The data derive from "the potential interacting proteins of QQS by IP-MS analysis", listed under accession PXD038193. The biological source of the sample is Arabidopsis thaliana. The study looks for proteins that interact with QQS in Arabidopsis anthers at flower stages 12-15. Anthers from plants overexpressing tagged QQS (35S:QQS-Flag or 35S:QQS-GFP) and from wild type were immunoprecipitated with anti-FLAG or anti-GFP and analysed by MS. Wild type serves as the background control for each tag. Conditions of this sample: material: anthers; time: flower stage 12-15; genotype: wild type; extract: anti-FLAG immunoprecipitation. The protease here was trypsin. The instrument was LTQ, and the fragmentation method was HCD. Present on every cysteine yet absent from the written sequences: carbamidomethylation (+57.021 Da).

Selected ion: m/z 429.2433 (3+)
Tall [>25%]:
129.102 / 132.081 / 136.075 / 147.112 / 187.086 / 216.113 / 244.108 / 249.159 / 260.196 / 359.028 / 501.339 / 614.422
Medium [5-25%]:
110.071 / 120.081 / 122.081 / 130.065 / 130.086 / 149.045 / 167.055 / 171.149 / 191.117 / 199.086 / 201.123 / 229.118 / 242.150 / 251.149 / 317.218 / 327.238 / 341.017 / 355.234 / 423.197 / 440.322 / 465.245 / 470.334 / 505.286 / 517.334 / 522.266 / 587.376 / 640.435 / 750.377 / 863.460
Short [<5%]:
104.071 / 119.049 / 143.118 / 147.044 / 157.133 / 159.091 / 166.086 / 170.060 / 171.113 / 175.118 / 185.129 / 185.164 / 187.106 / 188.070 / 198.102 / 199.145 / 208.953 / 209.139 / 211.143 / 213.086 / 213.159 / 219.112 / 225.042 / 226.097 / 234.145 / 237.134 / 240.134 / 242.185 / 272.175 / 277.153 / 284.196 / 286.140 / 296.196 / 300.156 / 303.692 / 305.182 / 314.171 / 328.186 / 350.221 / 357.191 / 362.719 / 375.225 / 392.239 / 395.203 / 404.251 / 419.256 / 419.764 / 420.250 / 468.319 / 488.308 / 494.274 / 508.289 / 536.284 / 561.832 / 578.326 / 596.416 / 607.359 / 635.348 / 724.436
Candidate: YLGDLHVLDLK
Posterior probability: 99%
Mods: none
Chemical formula: C60H96N14O17
Theoretical neutral mass: 1284.7078 Da
Precursor mass error: +0.2 ppm
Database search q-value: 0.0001
Stretches of unproven order: G3-D4
Fragment matches:
136.075	Y immonium
260.196	y2
249.159	a2
147.112	y1
129.102	y1-H2O
130.086	y1-NH3
110.071	H immonium
423.197	int. GDLH
505.286	y9(2+)
465.245	int. DLHV
587.376	y5
242.185	y2-H2O
362.719	y6(2+)
286.140	int. LGD
724.436	y6
488.308	y4
419.256	y7(2+)
277.153	b2
375.225	y3
328.186	int. VLD
561.832	y10(2+)
350.221	int. LHV